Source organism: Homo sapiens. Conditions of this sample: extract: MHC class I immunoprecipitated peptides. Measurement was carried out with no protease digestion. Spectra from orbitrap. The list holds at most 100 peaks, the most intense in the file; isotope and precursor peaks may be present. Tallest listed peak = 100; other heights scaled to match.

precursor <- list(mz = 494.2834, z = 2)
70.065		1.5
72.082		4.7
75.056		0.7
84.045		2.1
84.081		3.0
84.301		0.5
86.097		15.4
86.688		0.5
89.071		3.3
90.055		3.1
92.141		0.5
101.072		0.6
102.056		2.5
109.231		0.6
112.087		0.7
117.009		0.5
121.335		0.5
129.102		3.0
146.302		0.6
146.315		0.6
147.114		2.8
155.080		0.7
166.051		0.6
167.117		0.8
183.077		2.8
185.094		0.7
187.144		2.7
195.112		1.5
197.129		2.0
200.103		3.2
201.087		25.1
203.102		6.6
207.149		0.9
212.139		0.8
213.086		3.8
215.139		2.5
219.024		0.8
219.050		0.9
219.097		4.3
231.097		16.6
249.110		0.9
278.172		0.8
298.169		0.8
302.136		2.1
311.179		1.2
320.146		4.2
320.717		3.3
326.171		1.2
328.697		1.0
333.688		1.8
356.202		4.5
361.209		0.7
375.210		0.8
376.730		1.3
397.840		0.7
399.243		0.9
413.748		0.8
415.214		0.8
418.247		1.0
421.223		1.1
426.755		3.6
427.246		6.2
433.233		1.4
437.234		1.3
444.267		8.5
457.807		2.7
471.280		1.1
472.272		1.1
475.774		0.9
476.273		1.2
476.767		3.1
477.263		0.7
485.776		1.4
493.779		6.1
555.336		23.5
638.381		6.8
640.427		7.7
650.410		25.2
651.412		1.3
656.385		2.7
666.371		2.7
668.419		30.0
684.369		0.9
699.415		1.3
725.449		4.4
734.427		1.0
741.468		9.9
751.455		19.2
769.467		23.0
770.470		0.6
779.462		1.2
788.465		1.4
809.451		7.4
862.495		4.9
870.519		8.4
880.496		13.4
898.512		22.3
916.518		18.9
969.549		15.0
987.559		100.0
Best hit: AQRAKLTEA [99%]
Molecular formula: C41H74N14O14
Calculated monoisotopic mass: 986.5509 Da
Intensity explained: 76%
Species: Homo sapiens
Peak labels:
Imm-E-H2O 84.045
Imm-K-NH3 84.081
Imm-L/I 86.097
y(1) 90.055
Imm-Q 101.072
Imm-E 102.056
Imm-R-NH3 112.087
b(2)-NH3 183.077
internal LT-CO 187.144
internal LT-H2O 197.129
b(2) 200.103
y(2)-H2O 201.087
internal TE-CO 203.102
internal TE-H2O 213.086
internal LT 215.139
y(2) 219.097
internal TE 231.097
b(5)²⁺ 278.172
y(3)-H2O 302.136
y(3) 320.146
b(3) 356.202
b(7)-NH3²⁺ 376.730
y(4)-H2O 415.214
b(4) 427.246
y(4) 433.233
prec-NH3²⁺ 485.776
b(5) 555.336
a(6) 640.427
b(6)-H2O 650.410
b(6)-H2O 13C 651.412
b(6) 668.419
b(7)-H2O 751.455
b(7) 769.467
b(7) 13C 770.470
y(7) 788.465
a(8) 870.519
b(8)-H2O 880.496
b(8) 898.512
y(8) 916.518
prec 987.559